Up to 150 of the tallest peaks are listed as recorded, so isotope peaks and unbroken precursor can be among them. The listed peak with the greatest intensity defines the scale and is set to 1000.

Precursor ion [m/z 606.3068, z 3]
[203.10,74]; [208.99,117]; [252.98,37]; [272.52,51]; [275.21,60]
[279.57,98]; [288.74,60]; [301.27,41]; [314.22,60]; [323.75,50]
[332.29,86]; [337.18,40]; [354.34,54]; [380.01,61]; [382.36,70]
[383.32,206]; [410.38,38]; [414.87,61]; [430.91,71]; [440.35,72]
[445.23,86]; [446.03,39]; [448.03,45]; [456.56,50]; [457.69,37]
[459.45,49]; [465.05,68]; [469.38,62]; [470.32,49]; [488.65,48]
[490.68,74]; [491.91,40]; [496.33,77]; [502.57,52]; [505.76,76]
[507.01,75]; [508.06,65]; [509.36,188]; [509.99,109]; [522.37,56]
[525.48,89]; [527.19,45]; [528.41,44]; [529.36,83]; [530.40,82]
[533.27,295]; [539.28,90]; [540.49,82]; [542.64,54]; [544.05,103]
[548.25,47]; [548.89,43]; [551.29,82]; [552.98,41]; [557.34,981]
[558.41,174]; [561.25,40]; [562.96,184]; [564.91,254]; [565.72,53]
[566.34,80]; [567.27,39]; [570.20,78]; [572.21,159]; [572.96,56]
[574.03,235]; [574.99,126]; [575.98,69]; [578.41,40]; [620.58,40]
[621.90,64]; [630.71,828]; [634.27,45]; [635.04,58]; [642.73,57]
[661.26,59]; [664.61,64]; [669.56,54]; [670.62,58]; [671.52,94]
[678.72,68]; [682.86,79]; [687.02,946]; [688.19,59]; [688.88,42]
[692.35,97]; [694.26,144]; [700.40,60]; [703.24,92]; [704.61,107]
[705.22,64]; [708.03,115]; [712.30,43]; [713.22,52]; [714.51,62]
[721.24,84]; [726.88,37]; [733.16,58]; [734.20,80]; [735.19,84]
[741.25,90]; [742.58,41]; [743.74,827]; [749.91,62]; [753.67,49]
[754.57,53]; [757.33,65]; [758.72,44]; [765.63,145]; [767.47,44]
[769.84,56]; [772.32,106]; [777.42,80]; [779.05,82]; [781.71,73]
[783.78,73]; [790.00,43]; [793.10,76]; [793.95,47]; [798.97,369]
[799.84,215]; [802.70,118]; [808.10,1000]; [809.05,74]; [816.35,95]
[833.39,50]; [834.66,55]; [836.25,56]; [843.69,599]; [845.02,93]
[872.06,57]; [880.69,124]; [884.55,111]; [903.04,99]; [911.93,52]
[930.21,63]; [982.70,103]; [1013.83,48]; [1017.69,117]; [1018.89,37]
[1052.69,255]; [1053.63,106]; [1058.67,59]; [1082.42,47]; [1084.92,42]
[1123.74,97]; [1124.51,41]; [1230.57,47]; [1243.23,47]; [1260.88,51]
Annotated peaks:
| m/z | ion |
|---|---|
| 557.34 | y6 |
| 765.63 | y8 +AH |
| 880.69 | y9 +D |
| 1017.69 | y10 +H |
| 509.36 | y10++ |
| 574.03 | y11++ +E |
| 630.71 | y12++ +L |
| 687.02 | y13++ +L |
| 743.74 | y14++ +L |
| 843.69 | y16++ +AE |
| 332.29 | b3 +MAE |
| 445.23 | b4 +L |
| 671.52 | b6 +LL |
| 1052.69 | b9 +EHD |
| 1123.74 | b10 +A |
| 1260.88 | b11 +H |
| 772.32 | b14++ +PNA |
| 383.32 | y8++ or y11+++ |
| 1018.89 | y10 isotope |
| 1053.63 | b9 isotope |
Putative peptide: MAELLLEHDAHPNAAGK
Confidence in the match: very high
Other contenders: nothing close
Mods: none
Bond coverage: 11 of 16
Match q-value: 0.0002
Neutral mass: 1815.899 Da
Order taken from the database: A2-E3, P12-A14, A15-K17

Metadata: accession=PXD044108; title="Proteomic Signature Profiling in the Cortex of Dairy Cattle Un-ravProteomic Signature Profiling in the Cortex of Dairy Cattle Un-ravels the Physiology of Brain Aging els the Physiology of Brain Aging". The sample derives from Bos taurus. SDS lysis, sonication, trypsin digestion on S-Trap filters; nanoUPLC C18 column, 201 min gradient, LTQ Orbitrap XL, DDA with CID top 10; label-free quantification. Sample conditions: material: brain cortex; health: healthy; treatment: aged (16-24 years). Protease used: trypsin. MS/MS fragmentation: CID. The fragment scans are low resolution (about ±0.5 m/z).